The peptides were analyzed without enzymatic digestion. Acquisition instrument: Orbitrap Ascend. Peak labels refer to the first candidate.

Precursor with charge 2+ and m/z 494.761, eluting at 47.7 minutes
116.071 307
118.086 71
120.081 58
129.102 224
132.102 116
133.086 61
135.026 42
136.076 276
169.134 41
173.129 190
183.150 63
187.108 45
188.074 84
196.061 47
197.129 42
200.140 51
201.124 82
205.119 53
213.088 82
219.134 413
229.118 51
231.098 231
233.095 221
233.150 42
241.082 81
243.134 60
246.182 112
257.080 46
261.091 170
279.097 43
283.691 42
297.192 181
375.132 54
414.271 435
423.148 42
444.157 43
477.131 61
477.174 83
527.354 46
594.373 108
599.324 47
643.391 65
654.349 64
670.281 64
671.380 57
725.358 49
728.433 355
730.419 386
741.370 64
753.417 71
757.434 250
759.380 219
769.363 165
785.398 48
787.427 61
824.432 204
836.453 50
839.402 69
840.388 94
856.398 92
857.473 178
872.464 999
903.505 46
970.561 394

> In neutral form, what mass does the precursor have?
That works out to 987.507 Da: (m/z − 1.00728) × 2.

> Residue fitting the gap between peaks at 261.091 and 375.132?
The spacing comes out at 114.041. That corresponds to asparagine (N), residue mass 114.043.

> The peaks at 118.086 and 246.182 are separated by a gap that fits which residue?
The two peaks differ by 128.096; this matches lysine (K), residue mass 128.095.

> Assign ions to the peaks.
y1 +V (118.09) | y2 +K (246.18) | y4 +PA (414.27) | y5 +L (527.35) | y7 +NS (728.43) | y8 +E (857.47) | b2 +ME (261.09) | b3 +N (375.13) | b4-18 (444.16) | a2 (233.10)

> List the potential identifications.
MENSLPAKV (prob. 99%)

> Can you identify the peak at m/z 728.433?
mz=728.433; ion=y7; description=the last 7 residues (NSLPAKV), charge 1+

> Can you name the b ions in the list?
b2 and b3.